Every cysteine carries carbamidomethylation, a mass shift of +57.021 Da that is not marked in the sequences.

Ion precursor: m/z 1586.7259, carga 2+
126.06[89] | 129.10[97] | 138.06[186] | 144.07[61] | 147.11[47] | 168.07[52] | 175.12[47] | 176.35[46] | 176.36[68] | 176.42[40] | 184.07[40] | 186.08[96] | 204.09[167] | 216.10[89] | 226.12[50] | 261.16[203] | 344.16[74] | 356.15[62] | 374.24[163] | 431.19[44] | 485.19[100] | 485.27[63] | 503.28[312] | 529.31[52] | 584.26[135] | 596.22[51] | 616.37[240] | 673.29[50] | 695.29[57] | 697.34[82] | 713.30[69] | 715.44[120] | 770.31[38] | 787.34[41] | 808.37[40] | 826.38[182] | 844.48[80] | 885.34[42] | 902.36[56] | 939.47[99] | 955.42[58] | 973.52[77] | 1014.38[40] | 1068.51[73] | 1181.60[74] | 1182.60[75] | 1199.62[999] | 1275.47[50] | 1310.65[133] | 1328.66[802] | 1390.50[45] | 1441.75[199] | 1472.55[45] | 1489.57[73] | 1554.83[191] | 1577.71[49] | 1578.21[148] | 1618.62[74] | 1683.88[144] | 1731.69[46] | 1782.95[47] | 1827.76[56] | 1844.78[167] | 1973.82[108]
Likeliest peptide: TNQSQNNDEEDDVELIEPEEEVIELNK
Chance of being right: 99%
Mods: none
Precursor mass error: +5.0 ppm
Matched intensity: 78%
Cleavages seen: 21 of 26
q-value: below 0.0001
Source protein: Uncharacterized protein (A0A8R2HTL0)
Observed mass: 3171.437 Da
Residues the ladder does not order: T1-N2, Q5-N6, E9-D11, P18-E19
Annotated peaks: y1-H2O+ at 129.10, y1+ at 147.11, b2+ at 216.10, y2+ at 261.16, b3+ at 344.16, int EPE at 356.15, y3+ at 374.24, b4+ at 431.19, int EPEE at 485.19, y4-H2O+ at 485.27, y4+ at 503.28, int PEEEV at 584.26, y5+ at 616.37, b6+ at 673.29, int PEEEVI at 697.34, y6+ at 715.44, b7-NH3+ at 770.31, b7+ at 787.34, y7+ at 844.48, b8-NH3+ at 885.34, b8+ at 902.36, y8+ at 973.52, b9-NH3+ at 1014.38, y10-H2O+ at 1181.60, y10-NH3+ at 1182.60, y10+ at 1199.62, b11+ at 1275.47, y11-H2O+ at 1310.65, y11+ at 1328.66, b12+ at 1390.50, y12+ at 1441.75, b13-NH3+ at 1472.55, b13+ at 1489.57, y13+ at 1554.83, precursor-H2O++ at 1577.71, precursor-NH3++ at 1578.21, b14+ at 1618.62, y14+ at 1683.88, b15+ at 1731.69, y15+ at 1782.95, b16-NH3+ at 1827.76, b16+ at 1844.78, b17+ at 1973.82

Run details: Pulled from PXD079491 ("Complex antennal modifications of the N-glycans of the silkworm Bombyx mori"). Species of origin: Bombyx mori. The digestion used trypsin. Acquired on Q Exactive HF with HCD.